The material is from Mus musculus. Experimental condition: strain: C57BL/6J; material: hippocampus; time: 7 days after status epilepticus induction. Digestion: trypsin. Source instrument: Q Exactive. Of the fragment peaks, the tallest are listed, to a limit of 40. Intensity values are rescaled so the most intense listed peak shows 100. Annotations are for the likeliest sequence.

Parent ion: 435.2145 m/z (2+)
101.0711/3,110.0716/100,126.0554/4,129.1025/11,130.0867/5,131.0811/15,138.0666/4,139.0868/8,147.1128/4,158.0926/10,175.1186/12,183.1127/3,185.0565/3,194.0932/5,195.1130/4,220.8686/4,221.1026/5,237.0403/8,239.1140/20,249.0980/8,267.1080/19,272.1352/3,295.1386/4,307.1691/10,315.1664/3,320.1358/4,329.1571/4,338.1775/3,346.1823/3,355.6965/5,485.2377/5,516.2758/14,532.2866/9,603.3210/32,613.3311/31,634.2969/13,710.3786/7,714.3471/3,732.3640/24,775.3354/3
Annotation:
- 175.1186: y1 +R
- 346.1823: y4 +GGG
- 532.2866: y6 +SV
- 603.3210: y7 +A
- 732.3640: y8 +E
- 267.1080: b2 +HE
- 158.0926: y1-NH3
- 272.1352: y3-NH3
- 329.1571: y4-NH3
- 714.3471: y8-H2O
- 249.0980: b2-H2O
- 320.1358: b3-H2O
- 239.1140: a2
- 315.1664: internal ASVG
- 110.0716: immonium H
Possible peptides: {"HEASVGGGR": "confident, 99%"}
Modified residues: none; Elemental formula: C34H56N14O13; Theoretical neutral mass: 868.4151 Da; Share of listed intensity explained: 59%; Cleavages seen: 5 of 8; From protein: Myeloid leukemia factor 2 (Mlf2, Q99KX1); Organism: Mus musculus; Precursor neutral mass: 868.414 Da